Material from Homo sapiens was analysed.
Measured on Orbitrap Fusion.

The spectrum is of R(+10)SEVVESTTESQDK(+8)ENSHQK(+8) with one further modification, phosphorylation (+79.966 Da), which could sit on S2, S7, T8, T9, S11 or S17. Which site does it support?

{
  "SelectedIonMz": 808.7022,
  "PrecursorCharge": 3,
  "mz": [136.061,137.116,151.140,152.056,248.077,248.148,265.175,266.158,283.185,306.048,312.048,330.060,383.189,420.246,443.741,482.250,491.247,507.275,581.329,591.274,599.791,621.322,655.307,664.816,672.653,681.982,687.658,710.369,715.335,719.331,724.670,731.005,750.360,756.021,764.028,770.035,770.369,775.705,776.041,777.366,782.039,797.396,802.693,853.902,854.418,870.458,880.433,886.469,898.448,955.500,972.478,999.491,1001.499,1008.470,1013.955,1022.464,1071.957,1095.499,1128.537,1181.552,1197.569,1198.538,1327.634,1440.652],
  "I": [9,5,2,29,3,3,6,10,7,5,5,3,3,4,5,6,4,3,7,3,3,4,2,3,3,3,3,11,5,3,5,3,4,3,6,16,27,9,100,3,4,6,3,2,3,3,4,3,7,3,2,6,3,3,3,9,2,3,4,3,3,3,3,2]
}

Position of the modification: S11. Written out: R(+10)SEVVESTTES(ph)QDK(+8)ENSHQK(+8). Putting the modification on S11 matches b9+ at 999.491 and b10+ at 1128.537; putting it on T9 does not. b8+ at 898.448, b9+ at 999.491 and b10+ at 1128.537 can be matched with the modification on S11, but not with it on T8. ion(s): b7+ at 797.396, b8+ at 898.448 and b9+ at 999.491 | fits: S11 | does not fit: S7.

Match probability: 0.99
Ion assignments:
283.185,y2+ +QK(+8)
420.246,y3+ +H
507.275,y4+ +S
621.322,y5+ +N
750.360,y6+ +E
886.469,y7+ +K(+8)
443.741,y7++
1001.499,y8+ +D
383.189,b3+ +R(+10)SE
482.250,b4+ +V
581.329,b5+ +V
710.369,b6+ +E
797.396,b7+ +S
898.448,b8+ +T
999.491,b9+ +T
1128.537,b10+ +E
137.116,y1-H2O+
265.175,y2-H2O+
266.158,y2-NH3+
599.791,y10-H3PO4++
1327.634,y11-H3PO4+
972.478,y17-H3PO4++
880.433,b8-H2O+
491.247,b9-H2O++
1197.569,b11-H3PO4+
1440.652,b13-H3PO4+
1022.464,b18-H3PO4++
870.458,a8+
776.041,p-H3PO4+++
802.693,p-H2O+++